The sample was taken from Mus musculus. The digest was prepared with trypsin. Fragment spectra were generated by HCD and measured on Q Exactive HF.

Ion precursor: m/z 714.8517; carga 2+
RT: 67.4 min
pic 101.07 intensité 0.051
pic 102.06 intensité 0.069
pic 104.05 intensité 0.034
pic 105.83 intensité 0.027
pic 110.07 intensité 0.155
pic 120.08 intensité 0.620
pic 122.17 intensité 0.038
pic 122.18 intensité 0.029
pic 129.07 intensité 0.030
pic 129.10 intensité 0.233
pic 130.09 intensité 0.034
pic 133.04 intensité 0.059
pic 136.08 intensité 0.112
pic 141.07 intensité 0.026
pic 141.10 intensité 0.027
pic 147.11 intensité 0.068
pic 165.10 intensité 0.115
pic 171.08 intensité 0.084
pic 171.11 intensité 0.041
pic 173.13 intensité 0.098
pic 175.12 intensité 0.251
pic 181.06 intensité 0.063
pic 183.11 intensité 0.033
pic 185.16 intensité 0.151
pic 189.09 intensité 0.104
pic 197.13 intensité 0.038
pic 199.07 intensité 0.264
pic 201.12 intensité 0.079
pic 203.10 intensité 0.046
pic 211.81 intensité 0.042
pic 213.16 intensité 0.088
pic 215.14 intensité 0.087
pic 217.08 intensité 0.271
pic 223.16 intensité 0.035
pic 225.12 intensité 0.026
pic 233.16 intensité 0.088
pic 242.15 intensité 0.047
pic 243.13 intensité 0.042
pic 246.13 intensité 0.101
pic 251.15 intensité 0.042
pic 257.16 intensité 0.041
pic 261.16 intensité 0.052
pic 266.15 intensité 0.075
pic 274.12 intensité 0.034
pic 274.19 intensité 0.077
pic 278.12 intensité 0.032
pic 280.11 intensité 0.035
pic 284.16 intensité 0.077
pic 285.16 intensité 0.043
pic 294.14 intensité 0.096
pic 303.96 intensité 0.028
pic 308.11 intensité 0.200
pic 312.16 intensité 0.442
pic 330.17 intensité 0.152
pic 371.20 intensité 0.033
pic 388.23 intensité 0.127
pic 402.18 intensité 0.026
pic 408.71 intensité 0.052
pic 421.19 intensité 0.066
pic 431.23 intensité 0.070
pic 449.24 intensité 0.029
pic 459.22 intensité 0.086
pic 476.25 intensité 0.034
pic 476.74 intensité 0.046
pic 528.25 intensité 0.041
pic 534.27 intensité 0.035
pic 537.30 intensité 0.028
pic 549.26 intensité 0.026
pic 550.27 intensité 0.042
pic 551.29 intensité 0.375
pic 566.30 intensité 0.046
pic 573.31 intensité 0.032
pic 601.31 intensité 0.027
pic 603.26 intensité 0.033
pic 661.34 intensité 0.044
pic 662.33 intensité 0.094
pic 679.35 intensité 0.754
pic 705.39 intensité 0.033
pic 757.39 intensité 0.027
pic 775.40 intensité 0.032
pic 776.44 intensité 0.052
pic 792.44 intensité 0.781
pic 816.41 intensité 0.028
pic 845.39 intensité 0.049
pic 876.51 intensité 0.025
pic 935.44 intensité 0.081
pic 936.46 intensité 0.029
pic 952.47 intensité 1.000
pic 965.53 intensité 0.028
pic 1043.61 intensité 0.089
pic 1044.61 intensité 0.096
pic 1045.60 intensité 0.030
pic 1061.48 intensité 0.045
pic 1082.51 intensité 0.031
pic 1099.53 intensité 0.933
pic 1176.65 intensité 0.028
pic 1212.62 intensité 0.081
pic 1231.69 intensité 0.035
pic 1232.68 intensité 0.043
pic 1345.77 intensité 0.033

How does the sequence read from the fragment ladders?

Since the precursor at m/z 714.8517 has charge 2+, its neutral mass is 1427.689 Da.

y ions, from the C-terminus, starting at water plus a proton (19.018):
y1 175.12: +156.10 = R
y2 274.19: +99.07 = V
y3 388.23: +114.04 = N
y4 551.29: +163.06 = Y
y5 679.35: +128.06 = Q
y6 792.44: +113.09 = L/I
y7 952.47: +160.03 = C(+57.02)
y8 1099.53: +147.06 = F
y9 1212.62: +113.09 = L/I
Step from the final y ion to the whole peptide (MH+): 216.08 = possibly D + T, or E + S (order not shown)

b ladder, read from the N-terminal end, beginning with a proton (1.007):
b2 217.08: +216.07 = possibly D + T, or E + S (order not shown)
b3 330.17: +113.09 = L/I

That gives <216.07>LFC[Carbamidomethyl]LQYNVR; these steps do not settle the rest. Each L may be isoleucine.

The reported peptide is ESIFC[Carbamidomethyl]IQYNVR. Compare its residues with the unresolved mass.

ES weighs 216.075, for the gap of 216.07.
The peptide's calculated mass is 1427.687 Da.

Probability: 0.99
Annotated peaks:
| m/z | ion |
|---|---|
| 101.07 | immonium Q |
| 102.06 | a1 |
| 120.08 | immonium F |
| 133.04 | immonium C(cam) |
| 136.08 | immonium Y |
| 173.13 | SI-CO internal |
| 175.12 | y1 |
| 183.11 | SI-H2O internal |
| 189.09 | a2 |
| 199.07 | b2-H2O |
| 201.12 | SI internal |
| 217.08 | b2 |
| 233.16 | IF-CO internal |
| 242.15 | IQ internal |
| 246.13 | C[Carbamidomethyl]I-CO internal |
| 257.16 | y2-NH3 |
| 261.16 | IF internal |
| 274.12 | C[Carbamidomethyl]I internal |
| 274.19 | y2 |
| 278.12 | YN internal |
| 280.11 | FC[Carbamidomethyl]-CO internal |
| 308.11 | FC[Carbamidomethyl] internal |
| 312.16 | b3-H2O |
| 330.17 | b3 |
| 371.20 | y3-NH3 |
| 388.23 | y3 |
| 421.19 | IFC[Carbamidomethyl] internal |
| 459.22 | b4-H2O |
| 476.74 | y7++ |
| 534.27 | y4-NH3 |
| 550.27 | y8++ |
| 551.29 | y4 |
| 662.33 | y5-NH3 |
| 679.35 | y5 |
| 775.40 | y6-NH3 |
| 792.44 | y6 |
| 935.44 | y7-NH3 |
| 952.47 | y7 |
| 1082.51 | y8-NH3 |
| 1099.53 | y8 |
| 1212.62 | y9 |